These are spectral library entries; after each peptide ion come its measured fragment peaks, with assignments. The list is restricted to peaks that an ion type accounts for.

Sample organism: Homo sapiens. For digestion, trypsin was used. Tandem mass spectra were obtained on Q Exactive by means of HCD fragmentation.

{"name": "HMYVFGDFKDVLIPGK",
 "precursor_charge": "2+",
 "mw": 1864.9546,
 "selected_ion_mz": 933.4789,
 "masses": [110.071,129.102,130.086,136.076,147.113,186.124,204.134,241.111,269.106,301.186,414.157,414.272,432.169,503.241,531.238,678.306,997.429,1339.611,1340.614],
 "heights": [29,14,3,3,16,4,24,4,43,100,22,4,16,3,9,4,10,4,5],
 "label": ["Imm-H","y(1)-H2O","y(1)-NH3","Imm-Y","y(1)","y(2)-H2O","y(2)","a(2)","b(2)","y(3)","b(3)-H2O","y(4)","b(3)","a(4)","b(4)","b(5)","b(8)","b(11)","b(11) iso1"]}
Chance of being right: 90%

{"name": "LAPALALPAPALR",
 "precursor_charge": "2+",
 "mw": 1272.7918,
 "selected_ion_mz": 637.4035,
 "masses": [141.102,157.133,169.097,175.119,185.127,240.133,254.186,256.167,271.176,282.181,298.211,325.223,337.185,353.218,369.250,395.264,438.306,439.265,456.293,466.303,509.342,527.328,537.337,545.340,607.360,624.381,737.466,808.502,921.583,992.626,1089.675],
 "heights": [18,5,42,11,7,6,2,3,1,33,2,10,1,40,1,1,10,5,3,10,3,3,4,1,2,100,27,31,17,8,6],
 "label": ["int(AP-CO)","a(2)","int(AP)","y(1)","b(2)","int(APA)","a(3)","int(ALA)","y(2)-NH3","b(3)","int(LAL)","a(4)","int(PAPA)","b(4)","int(ALAL)","int(LALP)","a(5)","y(4)-NH3","y(4)","b(5)","a(6)","y(5)","b(6)","y(11)^2+","y(6)-NH3","y(6)","y(7)","y(8)","y(9)","y(10)","y(11)"]}
Chance of being right: 99%

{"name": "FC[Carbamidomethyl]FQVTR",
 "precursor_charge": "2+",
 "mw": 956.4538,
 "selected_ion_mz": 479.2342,
 "masses": [101.071,120.081,175.119,280.110,308.105,375.238,503.290,650.360,810.386],
 "heights": [4,100,20,6,5,12,15,50,17],
 "label": ["Imm-Q","Imm-F","y(1)","a(2)","b(2)","y(3)","y(4)","y(5)","y(6)"]}
Chance of being right: 99%

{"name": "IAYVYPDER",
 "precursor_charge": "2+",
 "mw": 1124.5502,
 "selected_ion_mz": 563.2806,
 "masses": [112.087,136.075,157.133,175.119,185.129,213.087,235.107,304.161,348.192,499.213,516.242,679.301,778.368,941.432,1012.479],
 "heights": [4,100,19,26,20,4,3,52,6,5,24,32,16,16,11],
 "label": ["Imm-R-NH3","Imm-Y","a(2)","y(1)","b(2)","int(PD)","int(AY)","y(2)","b(3)","y(4)-NH3","y(4)","y(5)","y(6)","y(7)","y(8)"]}
Chance of being right: 99%

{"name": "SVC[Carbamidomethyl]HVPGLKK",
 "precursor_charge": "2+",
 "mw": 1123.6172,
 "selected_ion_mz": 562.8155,
 "masses": [110.072,129.103,130.086,133.043,147.113,159.113,187.108,257.198,268.165,275.209,347.141,396.261,397.166,445.315,456.203,469.769,484.198,542.366,555.272,583.268,641.434,778.489,850.425,938.521],
 "heights": [40,100,22,37,33,55,10,4,20,18,8,19,27,4,10,21,31,70,18,38,11,5,4,12],
 "label": ["Imm-H","y(1)-H2O","y(1)-NH3","Imm-C(cam)","y(1)","a(2)","b(2)","y(2)-H2O","int(PGL)","y(2)","b(3)","int(PGLK)","int(VC[Carbamidomethyl]H)","y(4)","a(4)","y(8)^2+","b(4)","y(5)","a(5)","b(5)","y(6)","y(7)","b(8)","y(8)"]}
Chance of being right: 99%

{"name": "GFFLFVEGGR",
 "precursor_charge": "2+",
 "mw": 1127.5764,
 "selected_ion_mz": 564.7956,
 "masses": [112.087,120.080,158.092,175.118,177.101,205.096,233.164,261.159,289.161,352.163,418.202,517.269,664.339,777.426,924.488],
 "heights": [2,100,2,5,21,14,13,10,11,19,12,24,47,19,8],
 "label": ["Imm-R-NH3","Imm-F","y(1)-NH3","y(1)","a(2)","b(2)","int(FL-CO)","int(FL)","y(3)","b(3)","y(4)","y(5)","y(6)","y(7)","y(8)"]}
Chance of being right: 99%